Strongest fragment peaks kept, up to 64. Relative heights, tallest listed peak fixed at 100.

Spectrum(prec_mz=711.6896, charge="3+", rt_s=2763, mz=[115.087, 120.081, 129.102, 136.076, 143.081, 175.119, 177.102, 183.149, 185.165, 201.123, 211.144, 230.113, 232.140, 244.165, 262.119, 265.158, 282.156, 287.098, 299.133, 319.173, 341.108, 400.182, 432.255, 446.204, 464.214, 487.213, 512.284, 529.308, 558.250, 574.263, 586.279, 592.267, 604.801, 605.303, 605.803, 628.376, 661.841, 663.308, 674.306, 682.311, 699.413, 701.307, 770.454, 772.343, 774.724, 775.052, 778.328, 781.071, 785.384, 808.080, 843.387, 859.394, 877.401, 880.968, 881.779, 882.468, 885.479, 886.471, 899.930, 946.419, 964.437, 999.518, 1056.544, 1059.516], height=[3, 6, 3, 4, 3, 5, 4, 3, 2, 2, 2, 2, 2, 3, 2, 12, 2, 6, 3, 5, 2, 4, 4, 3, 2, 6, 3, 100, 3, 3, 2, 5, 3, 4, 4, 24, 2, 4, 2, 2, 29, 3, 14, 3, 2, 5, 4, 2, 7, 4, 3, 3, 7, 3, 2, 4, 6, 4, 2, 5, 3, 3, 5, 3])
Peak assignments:
175.119,y1
232.140,y2
319.173,y3
432.255,y4
529.308,y5
265.158,y5^2
628.376,y6
699.413,y7
770.454,y8
885.479,y9
999.518,y10
1056.544,y11
143.081,b2
230.113,b3
464.214,b5
592.267,b6
663.308,b7
778.328,b8
877.401,b9
964.437,b10
512.284,y5-NH3
299.133,b4-H2O
446.204,b5-H2O
574.263,b6-H2O
859.394,b9-H2O
946.419,b10-H2O
1059.516,b11-H2O
115.087,a2
183.149,int(PL-CO)
201.123,int(SL)
211.144,int(PL)
287.098,int(GND)
400.182,int(LGND)
120.081,immonium F
Best candidate: AASSFQADVSLGNDAAVPLSGR
Confidence in the match: 0.99
Close rivals: none close
Mods: none
Chemical formula: C90H145N27O33
Calculated monoisotopic mass: 2132.0498 Da
Cleavages seen: 19 of 21
From protein: RNA binding protein fox-1 homolog 2 (RBFOX2, O43251)
Location: 229-250
Organism: Homo sapiens
Observed mass: 2132.047 Da
Order not shown by the fragments: S4-F5

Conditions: Sample organism: Homo sapiens. Fragmentation | HCD.